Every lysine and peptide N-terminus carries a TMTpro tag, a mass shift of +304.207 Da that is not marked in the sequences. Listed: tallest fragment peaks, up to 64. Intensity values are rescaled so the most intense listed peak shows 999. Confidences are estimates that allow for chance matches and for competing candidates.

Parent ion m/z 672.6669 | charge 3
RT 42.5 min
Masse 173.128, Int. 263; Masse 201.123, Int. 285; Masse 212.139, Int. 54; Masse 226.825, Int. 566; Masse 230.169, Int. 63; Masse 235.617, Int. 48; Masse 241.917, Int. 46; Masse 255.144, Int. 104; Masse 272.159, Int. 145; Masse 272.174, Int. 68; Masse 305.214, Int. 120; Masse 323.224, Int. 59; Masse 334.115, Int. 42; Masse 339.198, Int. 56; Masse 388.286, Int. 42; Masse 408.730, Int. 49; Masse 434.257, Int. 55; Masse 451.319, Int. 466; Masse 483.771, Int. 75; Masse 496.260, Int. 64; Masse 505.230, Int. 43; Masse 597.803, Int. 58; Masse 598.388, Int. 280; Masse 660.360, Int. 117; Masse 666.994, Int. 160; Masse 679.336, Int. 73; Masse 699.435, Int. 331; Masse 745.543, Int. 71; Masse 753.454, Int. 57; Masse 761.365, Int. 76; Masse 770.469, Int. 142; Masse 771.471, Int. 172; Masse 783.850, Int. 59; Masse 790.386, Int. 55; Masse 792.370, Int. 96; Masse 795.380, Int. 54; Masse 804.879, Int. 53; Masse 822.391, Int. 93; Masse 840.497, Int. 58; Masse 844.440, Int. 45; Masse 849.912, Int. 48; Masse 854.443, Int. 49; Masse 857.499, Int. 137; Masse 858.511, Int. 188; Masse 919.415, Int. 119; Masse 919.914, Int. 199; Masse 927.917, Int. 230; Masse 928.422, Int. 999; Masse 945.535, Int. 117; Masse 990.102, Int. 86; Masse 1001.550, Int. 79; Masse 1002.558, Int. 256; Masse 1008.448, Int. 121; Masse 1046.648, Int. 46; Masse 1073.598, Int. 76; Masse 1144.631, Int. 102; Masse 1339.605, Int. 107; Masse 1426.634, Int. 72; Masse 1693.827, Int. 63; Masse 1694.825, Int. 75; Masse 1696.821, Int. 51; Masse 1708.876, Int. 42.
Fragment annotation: {"255.144": "y2-NH3", "272.174": "y2", "305.214": "cleaved tag", "339.198": "b3²⁺", "434.257": "b1", "496.260": "y4", "597.803": "b8²⁺", "660.360": "b3-NH3", "666.994": "p-NH3³⁺", "679.336": "b9²⁺", "795.380": "b11-H2O²⁺", "822.391": "y6", "844.440": "b5-NH3", "1008.448": "y8", "1339.605": "y11", "1426.634": "y12"}
Match: ERSPSFGEYYSHPR
Confidence: confident
PTMs: only the fixed ones; Theoretical neutral mass: 2014.9822 Da; Precursor error: -1.6 ppm; Share of listed intensity explained: 17%; Bond coverage: 8 of 13; Precursor neutral mass: 2014.979 Da

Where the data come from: Proteins were subjected to digestion with trypsin. These spectra were measured on Orbitrap Fusion Lumos.